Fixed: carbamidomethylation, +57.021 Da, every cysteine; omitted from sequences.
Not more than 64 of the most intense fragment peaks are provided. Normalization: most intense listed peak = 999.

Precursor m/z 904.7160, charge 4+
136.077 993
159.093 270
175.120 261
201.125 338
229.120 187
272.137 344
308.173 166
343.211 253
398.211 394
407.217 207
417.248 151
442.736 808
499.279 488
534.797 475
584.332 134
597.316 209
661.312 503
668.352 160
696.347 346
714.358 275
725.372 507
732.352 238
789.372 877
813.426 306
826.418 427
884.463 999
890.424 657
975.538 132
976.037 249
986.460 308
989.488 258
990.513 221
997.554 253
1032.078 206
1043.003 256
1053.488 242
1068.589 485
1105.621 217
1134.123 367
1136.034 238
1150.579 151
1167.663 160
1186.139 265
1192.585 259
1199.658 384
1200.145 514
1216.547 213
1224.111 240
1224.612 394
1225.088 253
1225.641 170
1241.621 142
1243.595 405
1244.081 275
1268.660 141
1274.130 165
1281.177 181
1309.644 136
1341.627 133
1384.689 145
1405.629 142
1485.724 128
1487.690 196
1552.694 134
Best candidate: RN[Deamidated]GQLGSVALAVGFSLALGHLFGMYYTGAGM[Oxidation]NPAR via the M+2 peak, probability 90%
Modified residues: deamidation on N2 and oxidation on M31
Elemental formula: C161H249N45O46S2
Bonds covered: 20 of 34
From protein: Lens fiber major intrinsic protein (MIP, P30301)
Species: Homo sapiens
Measured neutral mass: 3614.835 Da (M+2 peak)
Order not shown by the fragments: R1-N2, G3-S7, G13-A17, L18-H20, G30-N32, P33-A34
Peak annotations: 175.120: y(1), 343.211: y(3), 661.312: y(6), 732.352: y(7), 789.372: y(8), 890.424: y(9), 1053.488: y(10), 1216.547: y(11), 986.460: y(18)(2+), 272.137: b(2), 714.358: b(7), 813.426: b(8), 407.217: b(8)(2+), 884.463: b(9), 442.736: b(9)(2+), 997.554: b(10), 499.279: b(10)(2+), 1068.589: b(11), 534.797: b(11)(2+), 1167.663: b(12), 584.332: b(12)(2+), 975.538: b(20)(2+), 1032.078: b(21)(2+), 1105.621: b(22)(2+), 1134.123: b(23)(2+), 1199.658: b(24)(2+), 1281.177: b(25)(2+), 597.316: y(6)-CH4SO, 668.352: y(7)-CH4SO, 725.372: y(8)-CH4SO, 826.418: y(9)-CH4SO, 989.488: y(10)-CH4SO, 1487.690: y(14)-CH4SO, 696.347: b(7)-H2O, 398.211: b(8)-H2O(2+), 201.125: int. SL, 308.173: int. LGH, 136.077: immonium Y, 976.037: b(20)(2+) iso1

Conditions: Sample: Homo sapiens. Conditions of this sample: material: lens fiber cells; extract: urea-insoluble fraction. Proteins were digested with trypsin. Run on Q Exactive, fragmented with HCD.